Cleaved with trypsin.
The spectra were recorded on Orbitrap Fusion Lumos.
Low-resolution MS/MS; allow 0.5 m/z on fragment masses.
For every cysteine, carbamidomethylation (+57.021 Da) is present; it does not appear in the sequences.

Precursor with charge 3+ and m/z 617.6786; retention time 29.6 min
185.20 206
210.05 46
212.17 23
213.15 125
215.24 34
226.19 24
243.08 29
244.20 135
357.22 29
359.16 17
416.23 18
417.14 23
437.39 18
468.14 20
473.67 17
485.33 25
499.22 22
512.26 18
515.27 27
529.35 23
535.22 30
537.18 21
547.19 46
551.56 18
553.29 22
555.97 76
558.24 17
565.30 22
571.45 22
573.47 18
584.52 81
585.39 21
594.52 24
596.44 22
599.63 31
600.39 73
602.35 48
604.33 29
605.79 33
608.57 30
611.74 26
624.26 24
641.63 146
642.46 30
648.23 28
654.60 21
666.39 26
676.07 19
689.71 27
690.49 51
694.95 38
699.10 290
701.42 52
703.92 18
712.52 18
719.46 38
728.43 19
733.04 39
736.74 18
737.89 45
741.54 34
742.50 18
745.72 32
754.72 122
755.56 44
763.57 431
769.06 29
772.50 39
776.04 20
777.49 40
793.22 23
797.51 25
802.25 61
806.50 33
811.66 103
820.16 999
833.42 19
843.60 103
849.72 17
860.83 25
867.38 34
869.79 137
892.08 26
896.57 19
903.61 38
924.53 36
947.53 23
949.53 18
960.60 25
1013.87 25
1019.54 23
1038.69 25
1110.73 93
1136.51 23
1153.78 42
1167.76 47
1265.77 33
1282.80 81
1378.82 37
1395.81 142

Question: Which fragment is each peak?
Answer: 820.16 is y(15)^2, 763.57 is y(14)^2, 699.10 is y(13)^2, 185.20 is a(2), 641.63 is y(12)^2, 869.79 is y(16)^2, 244.20 is y(2), 213.15 is b(2), 754.72 is y(14)-H2O^2, 843.60 is y(7), 1110.73 is y(10), 584.52 is y(11)^2, 1167.76 is y(11), 1378.82 is y(13)-H2O, 741.54 is b(7), 357.22 is y(3), 666.39 is b(6)-H2O, 485.33 is y(4), 226.19 is y(2)-H2O, 596.44 is y(5)-H2O

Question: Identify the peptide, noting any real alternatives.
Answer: LVIEDNGPGITKEQLPK
Posterior probability: 0.99

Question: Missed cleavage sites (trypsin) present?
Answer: n = 1; after K12.

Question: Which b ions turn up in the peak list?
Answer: b2 and b7.

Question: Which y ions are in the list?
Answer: y2, y3, y4, y7, y10, y11, y12, y13, y14, y15 and y16.

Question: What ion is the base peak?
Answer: Assignment for m/z 820.16: y(15)^2, i.e. the last 15 residues (IEDNGPGITKEQLPK), charge 2+.